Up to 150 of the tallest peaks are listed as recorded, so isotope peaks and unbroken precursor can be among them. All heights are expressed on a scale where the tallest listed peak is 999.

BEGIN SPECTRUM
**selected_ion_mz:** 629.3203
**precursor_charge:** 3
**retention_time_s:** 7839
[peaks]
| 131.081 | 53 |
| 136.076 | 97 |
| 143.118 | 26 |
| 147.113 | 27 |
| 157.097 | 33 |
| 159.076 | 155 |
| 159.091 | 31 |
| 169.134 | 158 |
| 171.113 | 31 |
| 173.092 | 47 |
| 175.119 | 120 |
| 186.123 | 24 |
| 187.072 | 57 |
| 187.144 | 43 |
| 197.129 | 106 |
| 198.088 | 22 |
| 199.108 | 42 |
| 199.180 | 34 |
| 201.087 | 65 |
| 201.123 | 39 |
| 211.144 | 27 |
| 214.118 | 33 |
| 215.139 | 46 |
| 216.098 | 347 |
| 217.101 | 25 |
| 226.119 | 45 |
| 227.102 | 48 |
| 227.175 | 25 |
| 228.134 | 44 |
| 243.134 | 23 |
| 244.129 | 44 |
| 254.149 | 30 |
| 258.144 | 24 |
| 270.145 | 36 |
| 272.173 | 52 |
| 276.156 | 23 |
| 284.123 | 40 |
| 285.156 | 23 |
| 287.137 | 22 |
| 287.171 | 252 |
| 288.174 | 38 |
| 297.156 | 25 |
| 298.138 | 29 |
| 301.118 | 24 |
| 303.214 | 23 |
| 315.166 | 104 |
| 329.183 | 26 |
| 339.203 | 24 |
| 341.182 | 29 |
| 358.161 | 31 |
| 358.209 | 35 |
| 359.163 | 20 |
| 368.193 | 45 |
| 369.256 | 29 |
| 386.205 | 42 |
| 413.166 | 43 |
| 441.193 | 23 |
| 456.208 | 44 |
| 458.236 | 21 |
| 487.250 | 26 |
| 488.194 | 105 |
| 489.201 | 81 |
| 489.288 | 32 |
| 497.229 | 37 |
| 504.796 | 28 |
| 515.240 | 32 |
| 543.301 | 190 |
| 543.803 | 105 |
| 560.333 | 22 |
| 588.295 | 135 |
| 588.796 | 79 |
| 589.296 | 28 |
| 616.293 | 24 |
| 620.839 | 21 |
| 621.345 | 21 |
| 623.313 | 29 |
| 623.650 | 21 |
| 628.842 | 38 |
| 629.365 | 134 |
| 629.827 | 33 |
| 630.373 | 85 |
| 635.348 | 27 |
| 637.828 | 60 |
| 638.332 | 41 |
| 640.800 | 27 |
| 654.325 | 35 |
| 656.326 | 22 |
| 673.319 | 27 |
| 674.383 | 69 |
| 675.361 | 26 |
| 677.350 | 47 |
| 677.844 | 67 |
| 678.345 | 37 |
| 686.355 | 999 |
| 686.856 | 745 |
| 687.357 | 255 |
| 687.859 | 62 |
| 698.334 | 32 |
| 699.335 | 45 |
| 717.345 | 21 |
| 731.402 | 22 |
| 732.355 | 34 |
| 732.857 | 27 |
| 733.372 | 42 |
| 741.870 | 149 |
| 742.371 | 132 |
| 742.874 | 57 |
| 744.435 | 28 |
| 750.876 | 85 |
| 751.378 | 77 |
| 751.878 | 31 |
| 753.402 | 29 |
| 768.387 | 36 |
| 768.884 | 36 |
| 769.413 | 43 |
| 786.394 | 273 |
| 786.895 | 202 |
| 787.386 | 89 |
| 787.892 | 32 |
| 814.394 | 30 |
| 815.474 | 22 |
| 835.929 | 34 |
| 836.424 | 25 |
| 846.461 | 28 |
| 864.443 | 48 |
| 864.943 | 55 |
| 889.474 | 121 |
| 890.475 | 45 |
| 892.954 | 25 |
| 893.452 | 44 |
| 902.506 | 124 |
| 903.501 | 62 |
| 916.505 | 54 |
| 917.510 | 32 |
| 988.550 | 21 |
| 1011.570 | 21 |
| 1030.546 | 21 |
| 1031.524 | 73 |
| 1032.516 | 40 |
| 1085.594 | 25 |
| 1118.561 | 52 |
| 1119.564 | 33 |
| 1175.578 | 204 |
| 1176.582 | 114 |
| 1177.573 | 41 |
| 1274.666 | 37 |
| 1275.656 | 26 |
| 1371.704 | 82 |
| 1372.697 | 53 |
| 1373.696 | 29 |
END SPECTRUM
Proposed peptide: TGGVAEPVGSDELNAWKR
Conf.: secure
Alternatives: n/a
Modified residues: none
Molecular formula: C81H128N24O28
Calculated mass: 1884.9330 Da
Precursor error: +3.2 ppm
Bonds covered: 15 of 17
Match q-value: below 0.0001
Observed mass: 1884.939 Da
Stretches of unproven order: E12-N14
Peak identities:
m/z 175.119: y1
m/z 303.214: y2
m/z 489.288: y3
m/z 560.333: y4
m/z 916.505: y7
m/z 1031.524: y8
m/z 1118.561: y9
m/z 1175.578: y10
m/z 588.295: y10^2
m/z 637.828: y11^2
m/z 1371.704: y12
m/z 686.355: y12^2
m/z 750.876: y13^2
m/z 786.394: y14^2
m/z 835.929: y15^2
m/z 864.443: y16^2
m/z 892.954: y17^2
m/z 159.076: b2
m/z 216.098: b3
m/z 315.166: b4
m/z 386.205: b5
m/z 515.240: b6
m/z 768.387: b9
m/z 543.301: y4-NH3
m/z 677.350: y12-H2O^2
m/z 677.844: y12-NH3^2
m/z 741.870: y13-H2O^2
m/z 198.088: b3-H2O
m/z 297.156: b4-H2O
m/z 368.193: b5-H2O
m/z 497.229: b6-H2O
m/z 131.081: a2
m/z 287.171: a4
m/z 358.209: a5
m/z 487.250: a6
m/z 623.313: p-H2O^3
m/z 143.118: int(VA-CO)
m/z 157.097: int(GV)
m/z 169.134: int(PV-CO)
m/z 171.113: int(VA)
m/z 173.092: int(AE-CO)
m/z 197.129: int(PV)
m/z 199.108: int(EP-CO)
m/z 201.087: int(AE)
m/z 214.118: int(GGV)
m/z 215.139: int(EL-CO)
m/z 226.119: int(VGS-H2O)
m/z 227.102: int(EP)
m/z 228.134: int(LN)
m/z 243.134: int(EL)
m/z 244.129: int(VGS)
m/z 254.149: int(PVG)
m/z 285.156: int(GGVA)
m/z 298.138: int(AEP)
m/z 341.182: int(PVGS)
m/z 358.161: int(DEL)
m/z 456.208: int(PVGSD)
m/z 159.091: Imm-W
m/z 217.101: b3 M+1
m/z 288.174: a4 M+1
m/z 588.796: y10^2 M+1
m/z 589.296: y10^2 M+2
m/z 623.650: p-H2O^3 M+1
m/z 638.332: y11^2 M+1
m/z 678.345: y12-NH3^2 M+1
m/z 686.856: y12^2 M+1
m/z 687.357: y12^2 M+2
m/z 687.859: y12^2 M+3
m/z 742.371: y13-H2O^2 M+1
m/z 742.874: y13-H2O^2 M+2
m/z 751.378: y13^2 M+1
m/z 751.878: y13^2 M+2
m/z 786.895: y14^2 M+1
m/z 836.424: y15^2 M+1
m/z 864.943: y16^2 M+1
m/z 893.452: y17^2 M+1
m/z 917.510: y7 M+1
m/z 1119.564: y9 M+1
m/z 1176.582: y10 M+1
m/z 1372.697: y12 M+1
m/z 1373.696: y12 M+2

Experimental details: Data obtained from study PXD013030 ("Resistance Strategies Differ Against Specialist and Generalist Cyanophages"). Recorded for this sample: organism: Synechococcus; treatment: cyanophage infection. Cleaved with trypsin. Measured on Q Exactive (HCD).